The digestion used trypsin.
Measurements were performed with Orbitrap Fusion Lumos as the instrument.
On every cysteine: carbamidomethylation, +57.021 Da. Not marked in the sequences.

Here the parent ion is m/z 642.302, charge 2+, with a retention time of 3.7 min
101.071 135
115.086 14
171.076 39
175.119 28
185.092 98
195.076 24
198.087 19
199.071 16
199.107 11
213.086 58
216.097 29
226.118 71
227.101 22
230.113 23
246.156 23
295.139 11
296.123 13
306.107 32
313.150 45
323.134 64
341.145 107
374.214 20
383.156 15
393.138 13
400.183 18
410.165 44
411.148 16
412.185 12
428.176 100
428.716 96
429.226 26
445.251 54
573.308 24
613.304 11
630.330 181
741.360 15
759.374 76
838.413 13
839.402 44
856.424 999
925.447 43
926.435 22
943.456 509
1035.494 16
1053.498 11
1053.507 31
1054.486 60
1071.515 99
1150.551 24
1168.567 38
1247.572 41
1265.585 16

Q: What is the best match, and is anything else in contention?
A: {"DPQSPEGQAQAR": "high"}

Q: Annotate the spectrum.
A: {"101.071": "imm Q", "175.119": "y1", "185.092": "a2", "195.076": "b2-18", "198.087": "int. QS-18", "199.107": "int. PE-28", "213.086": "b2", "216.097": "int. QS", "226.118": "int. PQ", "227.101": "int. PE", "246.156": "y2", "313.150": "a3", "323.134": "b3-18", "341.145": "b3", "374.214": "y3", "400.183": "a4", "410.165": "b4-18", "411.148": "b4-17", "412.185": "int. PEGQ", "428.176": "b4", "428.716": "y8^2+", "445.251": "y4", "573.308": "y5", "613.304": "y6-17", "630.330": "y6", "741.360": "y7-18", "759.374": "y7", "838.413": "y8-18", "839.402": "y8-17", "856.424": "y8", "925.447": "y9-18", "926.435": "y9-17", "943.456": "y9", "1053.507": "y10-18", "1054.486": "y10-17", "1071.515": "y10", "1150.551": "y11-18", "1168.567": "y11"}

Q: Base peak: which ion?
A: The ion y8 gives the peak at m/z 856.424; it corresponds to the last 8 residues (PEGQAQAR), charge 1+.

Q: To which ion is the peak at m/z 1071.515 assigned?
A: The identity of the m/z 1071.515 peak is y10: the last 10 residues (QSPEGQAQAR), charge 1+.

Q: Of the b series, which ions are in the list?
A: b2, b3 and b4.